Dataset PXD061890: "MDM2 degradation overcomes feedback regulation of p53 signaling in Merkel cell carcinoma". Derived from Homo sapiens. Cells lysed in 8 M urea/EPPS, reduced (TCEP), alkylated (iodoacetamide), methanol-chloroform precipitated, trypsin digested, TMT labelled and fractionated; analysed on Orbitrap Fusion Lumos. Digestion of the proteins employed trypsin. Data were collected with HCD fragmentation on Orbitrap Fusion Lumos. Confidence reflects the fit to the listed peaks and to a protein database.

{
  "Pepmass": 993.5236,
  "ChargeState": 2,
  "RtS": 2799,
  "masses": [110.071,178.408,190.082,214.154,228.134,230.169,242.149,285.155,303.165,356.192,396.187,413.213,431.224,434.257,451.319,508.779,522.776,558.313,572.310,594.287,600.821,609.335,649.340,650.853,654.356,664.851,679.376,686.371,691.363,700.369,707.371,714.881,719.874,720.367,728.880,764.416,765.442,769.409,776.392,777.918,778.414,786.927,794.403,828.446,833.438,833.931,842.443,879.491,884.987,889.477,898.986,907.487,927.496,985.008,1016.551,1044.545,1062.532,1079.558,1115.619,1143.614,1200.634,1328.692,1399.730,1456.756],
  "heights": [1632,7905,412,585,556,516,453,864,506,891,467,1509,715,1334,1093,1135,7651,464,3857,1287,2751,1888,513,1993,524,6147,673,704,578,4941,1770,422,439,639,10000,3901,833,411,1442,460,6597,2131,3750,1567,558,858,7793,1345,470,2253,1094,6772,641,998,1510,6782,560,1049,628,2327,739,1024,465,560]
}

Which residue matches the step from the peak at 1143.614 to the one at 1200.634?
Gap 57.020: glycine (G), residue mass 57.021.

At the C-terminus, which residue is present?
N, that is, asparagine.

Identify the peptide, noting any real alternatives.
[TMTpro]-EC[Carbamidomethyl]ISIHVGQAGVQIGN [confident]

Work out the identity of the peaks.
y2 +GN = 190.08 | y3 +I = 303.17 | y4 +Q = 431.22 | y11 = 1079.56 | b1 +[TMTpro]-E = 434.26 | b2 +C[Carbamidomethyl] = 594.29 | b3 +I = 707.37 | b4 +S = 794.40 | b5 +I = 907.49 | b6 +H = 1044.55 | b7 +V = 1143.61 | b8 +G = 1200.63 | b8²⁺ = 600.82 | b9 +Q = 1328.69 | b9²⁺ = 664.85 | b10 +A = 1399.73 | b10²⁺ = 700.37 | b11 +G = 1456.76 | b11²⁺ = 728.88 | b12²⁺ +V = 778.41 | b13²⁺ +Q = 842.44 | b14²⁺ +I = 898.99 | b15²⁺ +G = 927.50 | y3-H2O = 285.16 | y4-H2O = 413.21 | y11-NH3 = 1062.53 | b4-H2O = 776.39 | b5-H2O = 889.48 | b10-H2O²⁺ = 691.36 | b11-H2O²⁺ = 719.87 | b11-NH3²⁺ = 720.37 | b12-H2O²⁺ = 769.41 | b13-H2O²⁺ = 833.44 | b13-NH3²⁺ = 833.93 | a3 = 679.38 | a5 = 879.49 | a6 = 1016.55 | a7 = 1115.62 | p-NH3²⁺ = 985.01 | internal QI-CO = 214.15 | internal VQ = 228.13 | internal QI = 242.15 | internal VGQA = 356.19 | immonium H = 110.07

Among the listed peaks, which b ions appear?
b1, b2, b3, b4, b5, b6, b7, b8, b9, b10, b11, b12, b13, b14 and b15.

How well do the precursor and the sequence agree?
Calculated m/z: 993.5235; error: +0.1 ppm.